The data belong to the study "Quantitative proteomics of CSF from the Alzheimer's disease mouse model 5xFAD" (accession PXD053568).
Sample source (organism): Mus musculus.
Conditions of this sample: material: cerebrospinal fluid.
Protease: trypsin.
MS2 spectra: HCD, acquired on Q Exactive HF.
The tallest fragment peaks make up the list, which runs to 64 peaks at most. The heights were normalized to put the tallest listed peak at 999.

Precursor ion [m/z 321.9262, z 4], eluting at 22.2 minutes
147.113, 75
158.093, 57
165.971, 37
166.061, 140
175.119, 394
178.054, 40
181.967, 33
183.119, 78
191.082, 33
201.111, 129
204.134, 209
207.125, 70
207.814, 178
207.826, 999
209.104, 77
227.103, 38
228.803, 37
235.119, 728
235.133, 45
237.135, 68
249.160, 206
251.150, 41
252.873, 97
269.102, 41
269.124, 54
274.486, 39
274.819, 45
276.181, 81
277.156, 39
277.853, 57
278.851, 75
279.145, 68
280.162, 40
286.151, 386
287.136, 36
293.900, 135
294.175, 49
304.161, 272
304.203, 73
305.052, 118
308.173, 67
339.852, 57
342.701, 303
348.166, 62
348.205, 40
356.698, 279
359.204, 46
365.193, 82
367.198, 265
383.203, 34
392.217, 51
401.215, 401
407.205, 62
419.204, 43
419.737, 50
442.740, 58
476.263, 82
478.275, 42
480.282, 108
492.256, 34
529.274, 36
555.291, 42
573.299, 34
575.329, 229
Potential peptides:
  PHLQVHATPER, almost certain
Modified residues: none | Elemental formula: C56H89N19O16 | Theoretical neutral mass: 1283.6735 Da | Mass error: +1.7 ppm | Matched intensity: 48% | Cleavages seen: 9 of 10 | Source protein: Inter alpha-trypsin inhibitor, heavy chain 4 (Itih4, A6X935) | Position in protein: 802-812 | Observed mass: 1283.676 Da
Peaks accounted for:
175.119	y1
304.161	y2
401.215	y3
201.111	y3++
573.299	y5
235.119	b2
348.205	b3
476.263	b4
575.329	b5
356.698	b6++
392.217	b7++
442.740	b8++
158.093	y1-NH3
286.151	y2-H2O
287.136	y2-NH3
383.203	y3-H2O
555.291	y5-H2O
207.125	a2
209.104	internal HA
227.103	internal PE
237.135	internal VH
251.150	internal HL
308.173	internal VHA
365.193	internal QVH
407.205	internal HATP
478.275	internal HLQV